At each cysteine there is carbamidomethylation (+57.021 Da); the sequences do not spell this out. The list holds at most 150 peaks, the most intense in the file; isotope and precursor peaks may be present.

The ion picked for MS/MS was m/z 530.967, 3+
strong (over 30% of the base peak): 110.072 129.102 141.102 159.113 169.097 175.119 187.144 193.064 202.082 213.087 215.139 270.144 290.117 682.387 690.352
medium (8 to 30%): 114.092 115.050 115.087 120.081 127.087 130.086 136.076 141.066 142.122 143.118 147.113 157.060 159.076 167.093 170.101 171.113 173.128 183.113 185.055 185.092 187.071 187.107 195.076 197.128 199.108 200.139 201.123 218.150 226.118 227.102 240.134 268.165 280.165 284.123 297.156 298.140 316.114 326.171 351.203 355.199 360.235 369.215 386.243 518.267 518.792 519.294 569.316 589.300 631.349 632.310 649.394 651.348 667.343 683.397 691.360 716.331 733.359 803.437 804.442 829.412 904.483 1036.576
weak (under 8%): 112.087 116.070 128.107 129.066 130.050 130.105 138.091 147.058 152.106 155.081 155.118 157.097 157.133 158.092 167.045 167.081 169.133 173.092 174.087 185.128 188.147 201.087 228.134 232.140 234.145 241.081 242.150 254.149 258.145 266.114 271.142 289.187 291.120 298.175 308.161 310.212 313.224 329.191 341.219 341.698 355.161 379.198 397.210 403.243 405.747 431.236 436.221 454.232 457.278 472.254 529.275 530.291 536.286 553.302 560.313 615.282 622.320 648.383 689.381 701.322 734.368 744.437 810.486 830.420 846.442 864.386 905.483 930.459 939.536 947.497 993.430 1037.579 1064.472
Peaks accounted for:
- y1-H2O+, 129.102
- y1-NH3+, 130.086
- y1-H2O+ 13C, 130.105
- y1+, 147.113
- a2+, 159.113
- b2-H2O+, 169.097
- b2-H2O+ 13C, 170.101
- b2+, 187.107
- y2-H2O+, 200.139
- y2-NH3+, 201.123
- y2+, 218.150
- int APA, 240.134
- int VPA, 268.165
- int VTP-H2O, 280.165
- y3+, 289.187
- int PQA, 297.156
- int VTP, 298.175
- y7++, 341.698
- b4+, 355.199
- y4-NH3+, 369.215
- y4+, 386.243
- y8++, 405.747
- y5+, 457.278
- y10++, 518.792
- y10++ 13C, 519.294
- int PQAPAA, 536.286
- y11-H2O++, 560.313
- y11++, 569.316
- int PEKPQA, 651.348
- y7+, 682.387
- y8+, 810.486
- y10+, 1036.576
- y10+ 13C, 1037.579
Proposed peptide: SVPAVTPEKPQAPAAK
Certainty: 0.99
Competing matches: n/a
Mods: none
Elemental formula: C71H119N19O22
Calculated mass: 1589.8777 Da
Bond coverage: 11 of 15
Measured neutral mass: 1589.879 Da

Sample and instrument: Proteolysis was carried out with trypsin. For these spectra the fragmentation method was HCD.